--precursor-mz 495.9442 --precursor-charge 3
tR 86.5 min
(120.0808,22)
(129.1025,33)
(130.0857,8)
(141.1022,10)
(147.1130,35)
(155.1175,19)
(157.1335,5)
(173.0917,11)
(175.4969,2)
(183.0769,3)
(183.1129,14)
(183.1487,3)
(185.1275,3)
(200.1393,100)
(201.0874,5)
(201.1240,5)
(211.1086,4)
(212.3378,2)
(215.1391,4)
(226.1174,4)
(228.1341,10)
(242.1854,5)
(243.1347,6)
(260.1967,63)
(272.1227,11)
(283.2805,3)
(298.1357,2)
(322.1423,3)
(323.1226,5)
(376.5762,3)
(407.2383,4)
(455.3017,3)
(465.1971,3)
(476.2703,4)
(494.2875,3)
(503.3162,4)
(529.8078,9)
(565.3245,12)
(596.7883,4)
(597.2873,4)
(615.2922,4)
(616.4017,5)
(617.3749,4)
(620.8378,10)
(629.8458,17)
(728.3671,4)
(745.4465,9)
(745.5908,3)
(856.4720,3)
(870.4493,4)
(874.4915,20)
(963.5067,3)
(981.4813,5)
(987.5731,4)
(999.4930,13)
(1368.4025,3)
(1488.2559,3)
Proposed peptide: NIEAALEELKDIK (confident)
Mods: none
Elemental formula: C65H112N16O23
Mass error: +1.4 ppm
Intensity explained: 71%
Cleavages seen: 10 of 12
Order not shown by the fragments: N1-I2, K10-D11
Annotation:
(120.0808,22) ?
(129.1025,33) y1-H2O+
(130.0857,8) y1-NH3+
(141.1022,10) ?
(147.1130,35) y1+
(155.1175,19) ?
(157.1335,5) int. AL-CO
(173.0917,11) int. EA-CO
(175.4969,2) ?
(183.0769,3) int. EA-H2O
(183.1129,14) ?
(183.1487,3) ?
(185.1275,3) int. AL
(200.1393,100) a2+
(201.0874,5) int. EA
(201.1240,5) ?
(211.1086,4) b2-NH3+
(212.3378,2) ?
(215.1391,4) int. IE-CO
(226.1174,4) ?
(228.1341,10) b2+
(242.1854,5) y2-H2O+
(243.1347,6) int. IE
(260.1967,63) y2+
(272.1227,11) int. EAA
(283.2805,3) ?
(298.1357,2) ?
(322.1423,3) ?
(323.1226,5) ?
(376.5762,3) ?
(407.2383,4) ?
(455.3017,3) ?
(465.1971,3) ?
(476.2703,4) ?
(494.2875,3) y8++
(503.3162,4) y4+
(529.8078,9) y9++
(565.3245,12) y10++
(596.7883,4) ?
(597.2873,4) ?
(615.2922,4) ?
(616.4017,5) y5+
(617.3749,4) ?
(620.8378,10) y11-H2O++
(629.8458,17) y11++
(728.3671,4) ?
(745.4465,9) y6+
(745.5908,3) ?
(856.4720,3) y7-H2O+
(870.4493,4) ?
(874.4915,20) y7+
(963.5067,3) ?
(981.4813,5) ?
(987.5731,4) y8+
(999.4930,13) ?
(1368.4025,3) ?
(1488.2559,3) ?

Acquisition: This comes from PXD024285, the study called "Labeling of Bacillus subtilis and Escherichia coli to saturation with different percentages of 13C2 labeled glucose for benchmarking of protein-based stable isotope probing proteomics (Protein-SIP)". Organisms in this study: Escherichia coli and Bacillus subtilis subsp. subtilis 6051-HGW. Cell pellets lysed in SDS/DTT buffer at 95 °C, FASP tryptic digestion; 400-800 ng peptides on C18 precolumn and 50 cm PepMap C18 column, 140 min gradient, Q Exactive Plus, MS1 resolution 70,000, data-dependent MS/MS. Sample details: strain: ATCC 6051; material: cells; medium: Bacillus minimal medium with glucose; treatment: glucose-2-13C labeling; dose: 0% 13C2 glucose (natural abundance). Protease: trypsin. Peptides were fragmented with HCD and the spectra were recorded on Q Exactive Plus.